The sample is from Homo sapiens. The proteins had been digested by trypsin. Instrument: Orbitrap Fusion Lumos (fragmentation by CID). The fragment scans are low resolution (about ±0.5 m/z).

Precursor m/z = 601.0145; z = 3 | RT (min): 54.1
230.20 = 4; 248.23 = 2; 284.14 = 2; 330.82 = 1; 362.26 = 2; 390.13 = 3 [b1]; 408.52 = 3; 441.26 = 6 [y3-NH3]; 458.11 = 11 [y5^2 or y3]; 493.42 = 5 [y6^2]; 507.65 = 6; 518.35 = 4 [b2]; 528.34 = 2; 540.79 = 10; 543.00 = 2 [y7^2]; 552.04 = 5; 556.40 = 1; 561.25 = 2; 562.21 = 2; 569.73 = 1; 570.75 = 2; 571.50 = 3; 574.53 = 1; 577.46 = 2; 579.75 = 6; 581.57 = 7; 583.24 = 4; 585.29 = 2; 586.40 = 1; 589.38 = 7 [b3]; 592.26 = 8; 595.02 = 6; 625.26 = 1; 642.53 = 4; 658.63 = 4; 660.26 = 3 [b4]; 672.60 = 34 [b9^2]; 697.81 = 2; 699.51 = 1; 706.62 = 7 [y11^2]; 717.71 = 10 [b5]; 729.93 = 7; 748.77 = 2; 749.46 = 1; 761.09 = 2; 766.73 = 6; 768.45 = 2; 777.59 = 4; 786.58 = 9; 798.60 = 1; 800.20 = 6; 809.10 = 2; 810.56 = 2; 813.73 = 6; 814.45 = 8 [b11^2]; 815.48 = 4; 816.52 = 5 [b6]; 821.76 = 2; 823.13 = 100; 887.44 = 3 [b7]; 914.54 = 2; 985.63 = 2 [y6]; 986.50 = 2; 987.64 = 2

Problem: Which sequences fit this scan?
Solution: [+229.1629]-C[+57.0215]QAAGVAVK[+229.1629]PWR
Chance of being right: 0.99
Next best: none

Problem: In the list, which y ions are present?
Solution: y6, y7 and y11.